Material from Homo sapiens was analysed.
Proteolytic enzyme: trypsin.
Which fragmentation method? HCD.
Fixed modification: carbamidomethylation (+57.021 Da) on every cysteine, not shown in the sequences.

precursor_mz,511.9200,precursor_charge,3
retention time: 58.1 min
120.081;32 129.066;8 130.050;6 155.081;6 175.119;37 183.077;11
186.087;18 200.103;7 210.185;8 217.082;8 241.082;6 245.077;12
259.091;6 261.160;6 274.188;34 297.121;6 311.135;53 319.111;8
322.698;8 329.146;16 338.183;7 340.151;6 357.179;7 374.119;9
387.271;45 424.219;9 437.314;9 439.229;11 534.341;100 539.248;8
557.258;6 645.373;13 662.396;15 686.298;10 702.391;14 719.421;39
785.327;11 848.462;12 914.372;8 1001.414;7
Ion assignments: 120.081 imm F; 175.119 y1; 183.077 b2-H2O; 186.087 internal GQ; 200.103 internal AQ; 217.082 internal DE-CO; 241.082 internal EE-H2O; 245.077 internal DE; 259.091 internal EE; 261.160 internal FL; 274.188 y2; 311.135 b3-H2O; 329.146 b3; 357.179 internal QLD; 374.119 internal DEE; 387.271 y3; 424.219 b4-H2O; 534.341 y4; 539.248 b5-H2O; 557.258 b5; 645.373 y5-NH3; 662.396 y5; 686.298 b6; 702.391 y6-NH3; 719.421 y6; 848.462 y7
Match: EAQLDEEGQFLVR
Probability correct: 90%
Source protein: Guanylate cyclase soluble subunit beta-1 (GUCY1B1, Q02153)
Location: 28-40
Neutral mass: 1532.738 Da
Order not fixed by the main ion series: E1-Q3, L4-D5